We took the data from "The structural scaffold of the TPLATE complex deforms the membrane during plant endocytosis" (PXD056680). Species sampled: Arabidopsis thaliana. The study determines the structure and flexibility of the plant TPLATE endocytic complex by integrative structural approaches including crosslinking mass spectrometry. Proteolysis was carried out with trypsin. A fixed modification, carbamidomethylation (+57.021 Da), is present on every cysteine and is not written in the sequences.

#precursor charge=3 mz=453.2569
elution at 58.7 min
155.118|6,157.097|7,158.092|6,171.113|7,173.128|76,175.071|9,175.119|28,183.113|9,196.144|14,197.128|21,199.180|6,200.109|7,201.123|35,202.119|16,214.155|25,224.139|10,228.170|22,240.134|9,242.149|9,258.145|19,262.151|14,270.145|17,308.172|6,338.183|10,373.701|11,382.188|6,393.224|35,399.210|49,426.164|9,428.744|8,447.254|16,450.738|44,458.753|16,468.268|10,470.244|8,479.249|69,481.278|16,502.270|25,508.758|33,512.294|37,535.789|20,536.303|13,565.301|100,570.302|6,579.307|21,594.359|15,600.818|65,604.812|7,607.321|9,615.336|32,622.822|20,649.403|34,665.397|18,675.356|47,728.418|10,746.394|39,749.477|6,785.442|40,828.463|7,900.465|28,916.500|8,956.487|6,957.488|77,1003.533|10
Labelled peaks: 158.09 y1-NH3+, 175.12 y1+, 200.11 y3++, 214.16 a2+, 224.14 b2-H2O+, 240.13 internal-LSG-H2O, 242.15 b2+, 258.15 internal-LSG, 262.15 y2+, 338.18 y5++, 373.70 y6++, 382.19 y3-NH3+, 399.21 y3+, 447.25 p-H2O+++, 458.75 y8++, 481.28 b5-H2O+, 502.27 y9++, 512.29 y4+, 594.36 b6-H2O+, 665.40 b7-H2O+, 675.36 y5+, 746.39 y6+, 828.46 b8-H2O+, 916.50 y8+, 1003.53 y9+
Best hit: QILSGLAYLHSR
P(correct): 0.99
Calculated monoisotopic mass: 1356.7514 Da | Precursor error: -1.8 ppm | Intensity explained: 32% | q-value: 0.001 | Neutral mass: 1356.749 Da | Residues whose order the peaks leave open: Q1-I2, G5-L6